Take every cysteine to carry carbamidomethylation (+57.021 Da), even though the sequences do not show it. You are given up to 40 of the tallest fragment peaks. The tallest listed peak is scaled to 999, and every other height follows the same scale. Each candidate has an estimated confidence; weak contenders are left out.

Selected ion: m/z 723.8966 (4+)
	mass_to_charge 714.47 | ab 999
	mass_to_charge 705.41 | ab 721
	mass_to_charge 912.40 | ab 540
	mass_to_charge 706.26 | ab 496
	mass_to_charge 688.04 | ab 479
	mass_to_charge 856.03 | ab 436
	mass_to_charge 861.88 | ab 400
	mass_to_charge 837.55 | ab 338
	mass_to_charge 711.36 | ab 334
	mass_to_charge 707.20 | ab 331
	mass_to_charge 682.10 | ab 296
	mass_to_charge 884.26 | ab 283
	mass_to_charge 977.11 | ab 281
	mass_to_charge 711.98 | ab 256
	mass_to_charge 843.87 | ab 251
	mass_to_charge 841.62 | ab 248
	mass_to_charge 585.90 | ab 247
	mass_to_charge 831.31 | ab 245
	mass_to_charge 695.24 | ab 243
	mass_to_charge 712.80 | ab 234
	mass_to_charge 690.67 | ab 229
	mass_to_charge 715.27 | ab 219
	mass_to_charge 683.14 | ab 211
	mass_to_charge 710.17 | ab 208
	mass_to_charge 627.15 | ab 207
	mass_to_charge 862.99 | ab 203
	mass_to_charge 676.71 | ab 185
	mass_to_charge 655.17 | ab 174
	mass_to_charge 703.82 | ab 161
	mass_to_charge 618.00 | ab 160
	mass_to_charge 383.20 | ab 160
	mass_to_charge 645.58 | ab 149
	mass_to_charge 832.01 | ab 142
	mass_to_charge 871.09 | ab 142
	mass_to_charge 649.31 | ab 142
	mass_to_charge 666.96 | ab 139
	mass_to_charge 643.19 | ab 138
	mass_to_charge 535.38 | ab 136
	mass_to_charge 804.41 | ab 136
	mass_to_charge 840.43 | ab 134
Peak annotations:
ion	m/z
y3 +TPR(+10.01)	383.20
y7	831.31
y16^2+	861.88
y17^2+ +T	912.40
y18^2+ +E	977.11
b6	627.15
Proposed peptide: EVVEAVTIVETPPMVVVGIVGYVETPR(+10.01) (prob. 0.70); or other (prob. 0.30)

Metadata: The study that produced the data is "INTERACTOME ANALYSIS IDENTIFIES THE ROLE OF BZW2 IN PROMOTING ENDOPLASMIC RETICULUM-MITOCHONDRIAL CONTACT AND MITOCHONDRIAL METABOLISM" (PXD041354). In terms of species, the sample is from Homo sapiens. Conditions of this sample: strain: HEK293; material: cells; genotype: stable BZW2 expression; extract: anti-FLAG immunoprecipitation. Proteins were cut into peptides with trypsin. Fragment spectra were generated by CID and measured on Orbitrap Fusion. Low-resolution MS/MS; allow 0.5 m/z on fragment masses.